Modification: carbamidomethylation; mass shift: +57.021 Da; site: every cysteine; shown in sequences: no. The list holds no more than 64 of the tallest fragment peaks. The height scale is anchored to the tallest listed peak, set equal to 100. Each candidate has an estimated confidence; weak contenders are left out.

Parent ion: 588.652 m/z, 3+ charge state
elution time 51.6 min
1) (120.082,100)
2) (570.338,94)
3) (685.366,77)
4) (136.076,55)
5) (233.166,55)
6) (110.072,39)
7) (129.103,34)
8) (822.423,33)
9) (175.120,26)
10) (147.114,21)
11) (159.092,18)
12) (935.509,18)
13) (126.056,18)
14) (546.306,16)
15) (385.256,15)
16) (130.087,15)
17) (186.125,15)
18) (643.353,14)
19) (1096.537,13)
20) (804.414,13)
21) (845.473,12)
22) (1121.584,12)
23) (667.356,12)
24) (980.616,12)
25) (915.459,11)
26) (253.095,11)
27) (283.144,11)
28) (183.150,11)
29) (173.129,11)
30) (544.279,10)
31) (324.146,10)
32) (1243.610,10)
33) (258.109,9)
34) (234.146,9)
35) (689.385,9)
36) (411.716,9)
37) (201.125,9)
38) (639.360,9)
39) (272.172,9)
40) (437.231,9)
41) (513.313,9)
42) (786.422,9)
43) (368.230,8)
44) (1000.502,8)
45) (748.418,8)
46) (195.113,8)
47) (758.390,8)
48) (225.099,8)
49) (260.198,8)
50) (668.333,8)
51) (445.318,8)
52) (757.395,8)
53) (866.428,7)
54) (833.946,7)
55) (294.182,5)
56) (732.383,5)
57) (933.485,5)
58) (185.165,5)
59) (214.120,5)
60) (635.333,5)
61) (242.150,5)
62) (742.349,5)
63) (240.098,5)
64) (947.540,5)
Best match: PPPTLHWLHN(deam)GQPLR
ID confidence: 99%
Also possible: -
Mods: deamidation on N10 | Chemical formula: C82H122N24O20 | Theoretical neutral mass: 1762.9267 Da | Explained intensity: 42% | Backbone bonds with an ion: 10 of 14 | Protein: NT-3 growth factor receptor (NTRK3, Q16288) | Residues: 329-343 | Organism: Homo sapiens | Stretches of unproven order: P3-H6, P13-L14
Identified fragments:
* 110.072 = imm H
* 159.092 = imm W
* 175.120 = y1
* 195.113 = b2
* 368.230 = y3-NH3
* 385.256 = y3
* 411.716 = y7^2
* 437.231 = LHW internal
* 513.313 = y4
* 546.306 = PPTLH internal
* 570.338 = y5
* 635.333 = PTLHW internal
* 643.353 = b6
* 668.333 = y6-NH3
* 685.366 = y6
* 732.383 = PPTLHW internal
* 748.418 = PTLHWL internal
* 822.423 = y7
* 833.946 = y14^2
* 935.509 = y8
* 1121.584 = y9

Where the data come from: The sample was taken from Homo sapiens. Fragmentation was carried out by HCD.